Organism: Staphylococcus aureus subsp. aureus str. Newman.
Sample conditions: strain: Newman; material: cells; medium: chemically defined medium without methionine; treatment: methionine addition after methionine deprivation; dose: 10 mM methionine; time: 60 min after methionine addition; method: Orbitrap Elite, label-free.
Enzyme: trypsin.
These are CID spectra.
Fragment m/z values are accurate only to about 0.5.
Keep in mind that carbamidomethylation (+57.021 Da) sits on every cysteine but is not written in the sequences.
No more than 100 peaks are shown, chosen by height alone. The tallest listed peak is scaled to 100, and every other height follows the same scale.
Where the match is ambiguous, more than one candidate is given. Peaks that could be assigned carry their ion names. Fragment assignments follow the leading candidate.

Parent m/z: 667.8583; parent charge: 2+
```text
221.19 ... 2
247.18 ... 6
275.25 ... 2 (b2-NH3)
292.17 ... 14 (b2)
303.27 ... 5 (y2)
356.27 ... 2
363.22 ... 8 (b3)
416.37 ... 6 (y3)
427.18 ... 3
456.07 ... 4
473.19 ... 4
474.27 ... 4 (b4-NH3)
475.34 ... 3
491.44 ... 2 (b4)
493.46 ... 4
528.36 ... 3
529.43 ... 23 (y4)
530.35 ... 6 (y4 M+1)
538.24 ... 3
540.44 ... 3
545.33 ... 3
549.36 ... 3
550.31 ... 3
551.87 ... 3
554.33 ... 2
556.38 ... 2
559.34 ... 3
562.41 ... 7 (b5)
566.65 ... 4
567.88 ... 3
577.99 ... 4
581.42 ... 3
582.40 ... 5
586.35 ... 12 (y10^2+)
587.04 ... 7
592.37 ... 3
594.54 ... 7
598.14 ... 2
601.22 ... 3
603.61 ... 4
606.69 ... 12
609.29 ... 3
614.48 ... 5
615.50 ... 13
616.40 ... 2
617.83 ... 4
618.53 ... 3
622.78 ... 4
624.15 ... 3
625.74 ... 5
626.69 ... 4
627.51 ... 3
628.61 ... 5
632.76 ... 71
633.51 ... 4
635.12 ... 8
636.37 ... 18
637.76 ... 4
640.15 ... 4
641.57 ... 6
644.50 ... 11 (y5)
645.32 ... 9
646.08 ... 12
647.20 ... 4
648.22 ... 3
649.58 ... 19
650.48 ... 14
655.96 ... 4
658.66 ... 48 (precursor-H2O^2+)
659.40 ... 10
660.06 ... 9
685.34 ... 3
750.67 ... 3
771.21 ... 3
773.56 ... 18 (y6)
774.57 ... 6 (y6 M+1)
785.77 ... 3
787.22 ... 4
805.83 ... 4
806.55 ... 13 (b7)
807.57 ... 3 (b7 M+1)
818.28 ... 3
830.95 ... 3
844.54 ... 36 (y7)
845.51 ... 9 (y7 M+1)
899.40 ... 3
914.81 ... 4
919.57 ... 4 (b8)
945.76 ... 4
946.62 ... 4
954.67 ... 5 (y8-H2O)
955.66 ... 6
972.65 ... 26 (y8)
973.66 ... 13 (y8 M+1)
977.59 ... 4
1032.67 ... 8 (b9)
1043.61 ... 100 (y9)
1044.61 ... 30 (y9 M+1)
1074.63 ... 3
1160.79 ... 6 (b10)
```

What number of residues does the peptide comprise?
Number of residues: 11.

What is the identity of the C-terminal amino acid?
That is arginine (R).

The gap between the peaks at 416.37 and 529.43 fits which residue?
gap=113.06; residue=leucine or isoleucine (L/I); residue mass=113.08

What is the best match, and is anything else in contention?
YKAQAEDLIQR
Match confidence: very high

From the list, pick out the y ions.
y2, y3, y4, y5, y6, y7, y8, y9 and y10.

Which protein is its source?
Phosphoenolpyruvate carboxykinase (ATP) (pckA, A6QHX1), residues 497 to 507.

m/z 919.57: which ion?
At m/z 919.57 the ion is b8, which denotes the first 8 residues (YKAQAEDL), charge 1+.

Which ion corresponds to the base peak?
The identity of the m/z 1043.61 peak is y9: the last 9 residues (AQAEDLIQR), charge 1+.